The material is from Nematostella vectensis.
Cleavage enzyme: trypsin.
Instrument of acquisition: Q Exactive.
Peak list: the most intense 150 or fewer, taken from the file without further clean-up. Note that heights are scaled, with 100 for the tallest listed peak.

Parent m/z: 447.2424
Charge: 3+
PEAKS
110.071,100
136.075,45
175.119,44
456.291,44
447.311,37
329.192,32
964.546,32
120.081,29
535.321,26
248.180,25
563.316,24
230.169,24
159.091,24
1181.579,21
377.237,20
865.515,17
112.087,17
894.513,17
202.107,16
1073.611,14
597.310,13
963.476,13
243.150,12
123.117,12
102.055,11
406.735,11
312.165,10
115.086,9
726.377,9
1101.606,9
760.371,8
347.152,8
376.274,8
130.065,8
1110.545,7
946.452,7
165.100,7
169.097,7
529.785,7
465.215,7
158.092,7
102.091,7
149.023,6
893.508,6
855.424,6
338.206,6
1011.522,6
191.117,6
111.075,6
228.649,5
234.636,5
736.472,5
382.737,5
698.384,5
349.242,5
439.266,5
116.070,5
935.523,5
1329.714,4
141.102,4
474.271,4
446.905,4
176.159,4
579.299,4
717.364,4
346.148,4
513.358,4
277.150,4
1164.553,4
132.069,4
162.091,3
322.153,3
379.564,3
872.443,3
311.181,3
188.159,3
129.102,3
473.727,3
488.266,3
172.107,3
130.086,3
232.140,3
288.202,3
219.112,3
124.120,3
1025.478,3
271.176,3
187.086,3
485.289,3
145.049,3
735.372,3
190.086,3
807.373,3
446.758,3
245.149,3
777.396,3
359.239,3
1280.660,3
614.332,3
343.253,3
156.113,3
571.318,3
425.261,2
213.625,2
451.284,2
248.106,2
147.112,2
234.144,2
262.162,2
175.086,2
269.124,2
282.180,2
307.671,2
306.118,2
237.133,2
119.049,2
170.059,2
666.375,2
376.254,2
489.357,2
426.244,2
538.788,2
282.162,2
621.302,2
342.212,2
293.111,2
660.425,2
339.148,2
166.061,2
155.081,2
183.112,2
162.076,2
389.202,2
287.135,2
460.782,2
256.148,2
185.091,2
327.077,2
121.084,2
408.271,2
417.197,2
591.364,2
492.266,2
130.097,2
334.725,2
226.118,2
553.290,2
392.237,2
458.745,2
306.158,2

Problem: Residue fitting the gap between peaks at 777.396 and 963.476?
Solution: The separation is 186.080, consistent with tryptophan (W) at residue mass 186.079.

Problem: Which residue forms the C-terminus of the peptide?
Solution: That is arginine (R).

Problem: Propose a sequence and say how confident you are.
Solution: [TMT6plex]-FWYERPGR
Conf.: very strong
Close rivals: none

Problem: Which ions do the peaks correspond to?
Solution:
136.075 → imm Y
175.119 → y1
329.192 → y3
120.081 → imm F
535.321 → a2
563.316 → b2
230.169 → whole tag
159.091 → imm W
377.237 → b1
112.087 → imm R-17
597.310 → y5-17
963.476 → y7
243.150 → y4^2
102.055 → imm E
312.165 → y3-17
726.377 → b3
760.371 → y6-17
946.452 → y7-17
165.100 → y3^2
158.092 → y1-17
855.424 → b4
1011.522 → b5
234.636 → y4-17^2
698.384 → a3
349.242 → a1
311.181 → y3-18
473.727 → y7-17^2
232.140 → y2
485.289 → y4
777.396 → y6
614.332 → y5
307.671 → y5^2
389.202 → y6^2
121.084 → imm F 13C

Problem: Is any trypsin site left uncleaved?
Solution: Missed sites: 0.

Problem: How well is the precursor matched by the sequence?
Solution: Compared with the calculated m/z (447.2418), the error amounts to +1.3 ppm.

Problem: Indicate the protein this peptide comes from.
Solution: Uncharacterized protein (NEMVEDRAFT_v1g142064, A7T1P5), residues 489 to 496.

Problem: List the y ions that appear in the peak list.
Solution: y1, y2, y3, y4, y5, y6 and y7.